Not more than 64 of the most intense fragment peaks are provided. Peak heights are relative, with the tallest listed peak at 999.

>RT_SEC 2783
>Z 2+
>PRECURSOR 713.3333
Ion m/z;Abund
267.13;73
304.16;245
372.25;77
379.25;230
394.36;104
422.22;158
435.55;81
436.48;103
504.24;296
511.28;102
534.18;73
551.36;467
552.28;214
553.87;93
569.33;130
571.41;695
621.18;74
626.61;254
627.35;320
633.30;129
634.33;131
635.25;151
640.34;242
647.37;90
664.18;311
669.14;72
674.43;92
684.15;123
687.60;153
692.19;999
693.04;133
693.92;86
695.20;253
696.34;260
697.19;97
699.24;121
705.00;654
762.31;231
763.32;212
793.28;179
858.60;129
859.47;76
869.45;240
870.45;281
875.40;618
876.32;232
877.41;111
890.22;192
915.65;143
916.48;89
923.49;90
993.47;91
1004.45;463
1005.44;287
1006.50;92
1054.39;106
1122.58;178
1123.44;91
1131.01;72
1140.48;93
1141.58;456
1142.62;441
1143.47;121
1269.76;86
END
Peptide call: [Carbamyl]-IQHELEEAEER 0.45; else [Carbamyl]-LQHELEEAEER 0.45
Ions assigned (top candidate): 571.41 is y9^2; 875.40 is y7; 551.36 is b4; 1004.45 is y8; 1141.58 is y9; 504.24 is y4; 1005.44 is y8 iso1; 304.16 is y2; 876.32 is y7 iso1; 762.31 is y6; 552.28 is b4 iso1; 793.28 is b6; 1122.58 is b9; 422.22 is b3; 635.25 is y10^2; 633.30 is y5; 394.36 is a3; 993.47 is b8; 1123.44 is b9 iso1; 647.37 is b5-NH3; 267.13 is b2-H2O; 534.18 is b4-NH3

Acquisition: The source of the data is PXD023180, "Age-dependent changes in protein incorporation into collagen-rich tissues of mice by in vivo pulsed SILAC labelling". Source species: Mus musculus. Experimental condition: treatment: pulsed SILAC heavy lysine diet. For digestion, trypsin was used. Frag. method: CID. MS2 resolution: low (0.5 m/z tolerance).